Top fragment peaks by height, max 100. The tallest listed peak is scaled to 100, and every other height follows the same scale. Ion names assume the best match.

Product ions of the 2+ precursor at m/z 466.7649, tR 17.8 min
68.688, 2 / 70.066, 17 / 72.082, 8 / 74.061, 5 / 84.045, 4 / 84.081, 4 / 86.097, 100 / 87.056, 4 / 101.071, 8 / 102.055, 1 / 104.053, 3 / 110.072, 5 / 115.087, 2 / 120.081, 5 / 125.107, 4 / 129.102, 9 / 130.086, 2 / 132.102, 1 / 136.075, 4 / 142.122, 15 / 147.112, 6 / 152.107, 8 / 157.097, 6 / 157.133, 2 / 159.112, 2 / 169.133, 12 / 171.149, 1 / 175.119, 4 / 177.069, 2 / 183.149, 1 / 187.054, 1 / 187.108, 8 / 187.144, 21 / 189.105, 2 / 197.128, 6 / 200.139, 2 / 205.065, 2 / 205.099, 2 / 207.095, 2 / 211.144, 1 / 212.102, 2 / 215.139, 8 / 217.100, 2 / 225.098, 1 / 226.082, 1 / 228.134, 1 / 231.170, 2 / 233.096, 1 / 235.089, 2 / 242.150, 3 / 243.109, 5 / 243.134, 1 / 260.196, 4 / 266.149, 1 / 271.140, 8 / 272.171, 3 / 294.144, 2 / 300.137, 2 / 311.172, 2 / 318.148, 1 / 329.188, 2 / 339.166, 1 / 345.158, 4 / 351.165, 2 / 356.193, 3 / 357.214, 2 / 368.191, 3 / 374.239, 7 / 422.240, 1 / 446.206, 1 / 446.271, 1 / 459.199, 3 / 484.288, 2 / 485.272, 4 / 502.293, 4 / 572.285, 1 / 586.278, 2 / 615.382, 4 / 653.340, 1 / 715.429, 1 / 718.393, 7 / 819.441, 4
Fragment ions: 74.061: Imm-T, 84.045: Imm-Q-NH3, 84.081: Imm-K-NH3, 86.097: Imm-L/I, 87.056: Imm-N, 101.071: Imm-Q, 129.102: y1-H2O, 130.086: y1-NH3, 147.112: y1, 177.069: int. TC-CO, 187.054: int. TC-H2O, 187.144: a2, 189.105: int. CL-CO, 197.128: b2-H2O, 200.139: int. NL-CO, 205.065: int. TC, 215.139: b2, 217.100: int. CL, 228.134: int. NL, 242.150: int. LQ, 243.109: int. QN, 260.196: y2, 300.137: b3-H2O, 318.148: b3, 345.158: int. CLQ, 356.193: int. LQN, 357.214: y3-NH3, 374.239: y3, 446.206: int. TCLQ, 459.199: int. CLQN, 484.288: y4-H2O, 485.272: y4-NH3, 502.293: y4, 615.382: y5, 718.393: y6, 819.441: y7
First choice: LTCLQNLK (confidence 0.99)
Modified residues: none
Formula: C40H73N11O12S
Precursor mass error: -0.9 ppm
Backbone bonds with an ion: 7 of 7
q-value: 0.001
Organism: Homo sapiens
Precursor neutral mass: 931.515 Da

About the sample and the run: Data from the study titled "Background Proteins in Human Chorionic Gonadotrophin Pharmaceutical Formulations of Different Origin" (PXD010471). The origin of the sample is Homo sapiens. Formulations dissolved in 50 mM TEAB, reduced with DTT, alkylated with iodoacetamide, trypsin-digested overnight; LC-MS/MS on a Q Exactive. Proteolysis was carried out with trypsin. The spectra come from Q Exactive, and fragmentation was by HCD.